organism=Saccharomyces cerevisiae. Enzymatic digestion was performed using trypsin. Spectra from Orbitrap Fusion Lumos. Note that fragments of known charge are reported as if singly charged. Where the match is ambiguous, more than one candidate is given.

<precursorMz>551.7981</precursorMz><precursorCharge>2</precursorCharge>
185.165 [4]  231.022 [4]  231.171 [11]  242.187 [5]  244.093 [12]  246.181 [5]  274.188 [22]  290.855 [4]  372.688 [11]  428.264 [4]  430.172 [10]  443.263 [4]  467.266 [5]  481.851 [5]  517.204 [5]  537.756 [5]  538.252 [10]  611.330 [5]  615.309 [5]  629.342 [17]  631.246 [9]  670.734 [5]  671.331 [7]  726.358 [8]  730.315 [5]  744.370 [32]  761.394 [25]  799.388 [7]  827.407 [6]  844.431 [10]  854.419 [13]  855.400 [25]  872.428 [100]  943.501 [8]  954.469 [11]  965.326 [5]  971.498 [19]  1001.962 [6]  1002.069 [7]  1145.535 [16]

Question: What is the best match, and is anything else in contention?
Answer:
#1 KINSWDQVL (firm)

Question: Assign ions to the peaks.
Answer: 231.171 y(2); 242.187 b(2); 244.093 internal DQ; 372.688 b(6)(2+); 430.172 internal WDQ; 443.263 b(4); 517.204 internal SWDQ; 611.330 b(5)-H2O; 629.342 b(5); 726.358 b(6)-H2O; 744.370 b(6); 844.431 a(7); 854.419 b(7)-H2O; 855.400 b(7)-NH3; 872.428 b(7); 943.501 a(8); 954.469 b(8)-NH3; 971.498 b(8)

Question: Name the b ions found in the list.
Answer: b2, b4, b5, b6, b7 and b8.